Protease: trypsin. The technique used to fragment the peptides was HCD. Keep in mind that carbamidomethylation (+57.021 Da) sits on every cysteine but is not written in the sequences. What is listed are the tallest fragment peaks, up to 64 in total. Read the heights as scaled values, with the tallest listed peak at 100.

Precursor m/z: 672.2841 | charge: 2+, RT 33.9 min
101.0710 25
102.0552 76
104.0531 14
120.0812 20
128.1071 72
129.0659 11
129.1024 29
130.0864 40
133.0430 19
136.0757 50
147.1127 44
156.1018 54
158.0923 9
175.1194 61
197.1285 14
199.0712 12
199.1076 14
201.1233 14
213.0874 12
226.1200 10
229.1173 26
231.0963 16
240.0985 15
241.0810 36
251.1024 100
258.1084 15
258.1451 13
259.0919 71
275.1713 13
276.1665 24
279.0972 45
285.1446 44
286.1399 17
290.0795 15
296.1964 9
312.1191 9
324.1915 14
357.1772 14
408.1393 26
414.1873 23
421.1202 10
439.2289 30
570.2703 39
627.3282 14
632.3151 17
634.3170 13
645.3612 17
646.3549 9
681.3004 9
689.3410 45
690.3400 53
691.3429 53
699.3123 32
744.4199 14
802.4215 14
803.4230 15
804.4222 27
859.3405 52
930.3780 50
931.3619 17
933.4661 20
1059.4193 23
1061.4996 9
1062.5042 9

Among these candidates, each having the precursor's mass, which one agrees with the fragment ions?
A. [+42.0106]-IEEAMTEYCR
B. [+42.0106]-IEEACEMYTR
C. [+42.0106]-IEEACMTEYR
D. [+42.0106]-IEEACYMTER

B.

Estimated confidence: 0.99
Explained peaks: {"immonium E": 102.0552, "immonium M": 104.0531, "a1": 128.1071, "immonium C(cam)": 133.0430, "immonium Y": 136.0757, "b1": 156.1018, "y1-NH3": 158.0923, "y1": 175.1194, "y2": 276.1665, "b2": 285.1446, "b3": 414.1873, "int(CEM)": 421.1202, "y3": 439.2289, "y4": 570.2703, "y5-H2O": 681.3004, "y5": 699.3123, "y6": 859.3405, "y7": 930.3780, "y8": 1059.4193}